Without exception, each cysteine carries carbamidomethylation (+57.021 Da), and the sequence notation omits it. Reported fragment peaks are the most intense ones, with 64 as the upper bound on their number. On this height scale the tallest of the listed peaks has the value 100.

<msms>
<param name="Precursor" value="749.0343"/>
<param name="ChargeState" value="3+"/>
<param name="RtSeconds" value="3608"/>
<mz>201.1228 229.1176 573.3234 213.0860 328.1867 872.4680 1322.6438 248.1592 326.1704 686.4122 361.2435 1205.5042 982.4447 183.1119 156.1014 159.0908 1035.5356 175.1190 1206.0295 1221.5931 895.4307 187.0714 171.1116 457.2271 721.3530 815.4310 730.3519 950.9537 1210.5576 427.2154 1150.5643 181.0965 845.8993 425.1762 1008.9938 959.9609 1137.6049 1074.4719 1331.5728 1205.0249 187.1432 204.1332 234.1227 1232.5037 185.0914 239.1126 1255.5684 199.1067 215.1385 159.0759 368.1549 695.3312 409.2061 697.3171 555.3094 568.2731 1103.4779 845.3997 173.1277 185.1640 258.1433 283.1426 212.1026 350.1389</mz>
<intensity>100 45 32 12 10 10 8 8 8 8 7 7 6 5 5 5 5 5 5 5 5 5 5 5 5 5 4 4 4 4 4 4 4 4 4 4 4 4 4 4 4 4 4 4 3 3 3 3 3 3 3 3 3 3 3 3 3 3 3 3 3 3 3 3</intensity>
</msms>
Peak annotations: 248.1592 y2, 361.2435 y3, 573.3234 y5, 686.4122 y6, 872.4680 y8, 1035.5356 y9, 1150.5643 y10, 1221.5931 y11, 1322.6438 y12, 730.3519 y13^2, 845.3997 y15^2, 1008.9938 y18^2, 229.1176 b2, 328.1867 b3, 457.2271 b4, 1210.5576 b11, 555.3094 y5-18, 721.3530 y13-18^2, 950.9537 y17-17^2, 201.1228 a2, 159.0759 int. AD-28, 185.0914 int. PD-28, 187.0714 int. AD, 187.1432 int. LT-28, 213.0860 int. PD, 215.1385 int. LT, 239.1126 int. HT, 326.1704 int. LPD, 368.1549 int. TEH, 425.1762 int. HTAD, 427.2154 int. PDLT, 845.8993 y15^2+i
Suggested sequence: DIVEVTEHTADYGELPDLTK (confidence 99%)
Modified residues: none; Chemical formula: C98H153N23O37; Monoisotopic mass: 2244.0798 Da; Error: +0.6 ppm; Matched intensity: 72%; Source protein: phosphoserine transaminase (PTTT1_LOCUS269, A0A8J9WZU8); Residues: 107-126; Observed mass: 2244.081 Da; Order not fixed by the main ion series: D1-I2, T6-E7, G13-E14, P16-D17, T19-K20

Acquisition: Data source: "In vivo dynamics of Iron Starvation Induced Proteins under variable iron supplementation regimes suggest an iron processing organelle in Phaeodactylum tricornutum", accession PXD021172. The sample was taken from Phaeodactylum tricornutum. The study follows the in vivo localisation of fluorescently tagged iron starvation induced proteins in the diatom Phaeodactylum tricornutum under different iron sources and iron status. A global proteomic analysis compared iron-deficient cells with iron-deficient cells exposed to the siderophore-analogue gallium-desferrichrome (Ga(III)-DFCH) to identify cellular responses to siderophores. Conditions of this sample: material: cells. Digestion: trypsin. Recorded on Q Exactive Plus.